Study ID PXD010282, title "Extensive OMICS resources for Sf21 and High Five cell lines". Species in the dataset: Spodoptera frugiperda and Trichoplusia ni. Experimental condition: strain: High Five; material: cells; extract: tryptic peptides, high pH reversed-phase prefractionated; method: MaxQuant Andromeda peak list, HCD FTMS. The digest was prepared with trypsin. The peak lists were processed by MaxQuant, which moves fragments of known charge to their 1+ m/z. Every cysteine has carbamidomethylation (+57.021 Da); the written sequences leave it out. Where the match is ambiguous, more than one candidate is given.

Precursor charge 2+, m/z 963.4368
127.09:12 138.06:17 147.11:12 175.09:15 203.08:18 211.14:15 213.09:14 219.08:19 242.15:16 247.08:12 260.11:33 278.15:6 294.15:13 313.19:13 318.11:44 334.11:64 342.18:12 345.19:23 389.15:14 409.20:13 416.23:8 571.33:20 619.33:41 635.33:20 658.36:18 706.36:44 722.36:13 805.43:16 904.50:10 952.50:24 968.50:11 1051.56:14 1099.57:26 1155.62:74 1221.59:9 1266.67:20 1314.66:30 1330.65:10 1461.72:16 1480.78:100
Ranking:
- AM(ox)DMFSQFFVSPLMMK [55%]
- AMDM(ox)FSQFFVSPLMMK [40%]
Ions assigned (top candidate): 334.11 = b3; 706.36 = y6; 619.33 = y5; 1314.66 = y11; 1099.57 = y9; 952.50 = y8; 219.08 = b2; 1461.72 = y12; 805.43 = y7; 722.36 = y12-H2O++; 409.20 = y3; 342.18 = int PLM; 147.11 = y1; 278.15 = y2